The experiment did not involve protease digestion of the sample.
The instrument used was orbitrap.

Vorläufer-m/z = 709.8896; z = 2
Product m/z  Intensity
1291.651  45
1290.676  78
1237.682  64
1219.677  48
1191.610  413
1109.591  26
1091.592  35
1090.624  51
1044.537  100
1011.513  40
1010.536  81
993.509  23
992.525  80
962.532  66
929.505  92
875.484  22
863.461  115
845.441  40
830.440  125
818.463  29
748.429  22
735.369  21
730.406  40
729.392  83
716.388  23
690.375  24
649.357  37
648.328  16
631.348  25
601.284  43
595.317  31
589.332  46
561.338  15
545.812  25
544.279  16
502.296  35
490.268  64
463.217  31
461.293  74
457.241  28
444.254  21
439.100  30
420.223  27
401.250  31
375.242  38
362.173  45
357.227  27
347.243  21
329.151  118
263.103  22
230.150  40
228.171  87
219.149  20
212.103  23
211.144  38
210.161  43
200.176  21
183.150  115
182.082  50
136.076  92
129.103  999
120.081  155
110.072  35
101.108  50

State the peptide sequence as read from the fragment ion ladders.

The precursor ion (m/z 709.8896, charge 2+) has a neutral mass of 1417.765 Da.

Here is the y series, read from the C-terminus and starting from water plus a proton (19.018):
y1 182.082: +163.064 = Y
y2 329.151: +147.069 = F
y3 457.241: +128.090 = K
y4 544.279: +87.038 = S
y6 729.392: +185.113 = perhaps G + K (order unknown)
y7 830.440: +101.048 = T
y8 929.505: +99.065 = V
y9 1044.537: +115.032 = D
y10 1191.610: +147.073 = F
y11 1290.676: +99.066 = V
What is left from the last y ion to MH+: 128.10 = K

From the N-terminus, the b series, with one proton (1.007) as its origin:
b2 228.171: +227.164 = perhaps K + V (order unknown)
b3 375.242: +147.071 = F
b4 490.268: +115.026 = D
b5 589.332: +99.064 = V
b6 690.375: +101.043 = T
b7 818.463: +128.088 = K
b8 875.484: +57.021 = G
b9 962.532: +87.048 = S
b10 1090.624: +128.092 = K
b11 1237.682: +147.058 = F
What remains between the final b ion and the whole peptide (MH+, less water)? 163.08 = Y

This spectrum was matched to KVFDVTKGSKFY, which has a computed mass of 1417.761 Da.

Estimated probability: 99%
Peak annotations:
101.108 a1
120.081 Imm-F
136.076 Imm-Y
182.082 y1
200.176 a2
210.161 b2-H2O
211.144 b2-NH3
228.171 b2
230.150 internal TK
263.103 internal FD
329.151 y2
347.243 a3
357.227 b3-H2O
362.173 internal VFD
375.242 b3
401.250 internal KGSK
420.223 internal GSKF
457.241 y3
463.217 internal FDVT
490.268 b4
544.279 y4
545.812 b10^2
561.338 a5
589.332 b5
690.375 b6
729.392 y6
818.463 b7
830.440 y7
875.484 b8
929.505 y8
962.532 b9
1044.537 y9
1090.624 b10
1191.610 y10
1219.677 b11-H2O
1237.682 b11
1290.676 y11